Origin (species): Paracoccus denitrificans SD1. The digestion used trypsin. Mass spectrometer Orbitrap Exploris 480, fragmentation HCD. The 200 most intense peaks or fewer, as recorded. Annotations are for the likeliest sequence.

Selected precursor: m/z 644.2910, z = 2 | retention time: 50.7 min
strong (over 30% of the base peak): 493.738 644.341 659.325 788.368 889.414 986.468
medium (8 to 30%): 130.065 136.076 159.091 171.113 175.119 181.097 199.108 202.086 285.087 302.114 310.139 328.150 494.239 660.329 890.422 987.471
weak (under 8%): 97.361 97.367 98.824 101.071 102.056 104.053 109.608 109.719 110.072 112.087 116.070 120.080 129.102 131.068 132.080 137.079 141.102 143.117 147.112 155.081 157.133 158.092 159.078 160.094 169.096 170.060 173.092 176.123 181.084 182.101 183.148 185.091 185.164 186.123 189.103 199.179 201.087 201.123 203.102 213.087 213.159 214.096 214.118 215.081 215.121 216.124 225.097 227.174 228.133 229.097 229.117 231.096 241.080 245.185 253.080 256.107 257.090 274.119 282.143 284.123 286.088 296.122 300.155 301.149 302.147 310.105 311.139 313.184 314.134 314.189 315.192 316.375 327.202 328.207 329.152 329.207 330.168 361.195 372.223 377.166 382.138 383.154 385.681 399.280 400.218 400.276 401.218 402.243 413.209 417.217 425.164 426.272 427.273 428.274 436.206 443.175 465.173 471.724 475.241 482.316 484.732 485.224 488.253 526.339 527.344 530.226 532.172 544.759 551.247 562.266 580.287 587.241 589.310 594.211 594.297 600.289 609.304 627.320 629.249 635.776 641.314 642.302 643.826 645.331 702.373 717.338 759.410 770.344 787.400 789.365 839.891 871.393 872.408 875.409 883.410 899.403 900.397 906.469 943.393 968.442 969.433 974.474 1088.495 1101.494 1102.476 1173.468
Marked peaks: Imm-E (102.056) | Imm-R-NH3 (112.087) | y1-NH3 (158.092) | Imm-W (159.091) | Imm-W isotope (160.094) | internal PT-CO (171.113) | y1 (175.119) | y1 isotope (176.123) | internal PT-H2O (181.097) | internal PT-H2O isotope (182.101) | internal PS (185.091) | internal PT (199.108) | internal TE-CO (203.102) | internal DP (213.087) | internal TE (231.096) | a2 (274.119) | internal DPT-H2O (296.122) | b2 (302.114) | internal PTE-H2O (310.139) | internal DPT (314.134) | internal PTE (328.150) | internal PTE isotope (329.152) | y5^2 (330.168) | y2 (361.195) | y6-H2O^2 (385.681) | y7-H2O^2 (436.206) | internal DPTE (443.175) | y3 (475.241) | y8-H2O^2 (484.732) | y8-NH3^2 (485.224) | y8^2 (493.738) | y8^2 isotope (494.239) | y9^2 (551.247) | prec-NH3^2 (635.776) | y5-H2O (641.314) | y5-NH3 (642.302) | y5 (659.325) | y5 isotope (660.329) | y6 (788.368) | y6 isotope (789.365) | y7 (889.414) | y7 isotope (890.422) | y8-NH3 (969.433) | y8 (986.468) | y8 isotope (987.471) | y9 (1101.494)
Assignment: WDPTEPSNWR (confidence 0.99)
Modifications: none; Molecular formula: C58H78N16O18; Calculated monoisotopic mass: 1286.5680 Da; Intensity explained: 57%; Cleavages seen: 8 of 9; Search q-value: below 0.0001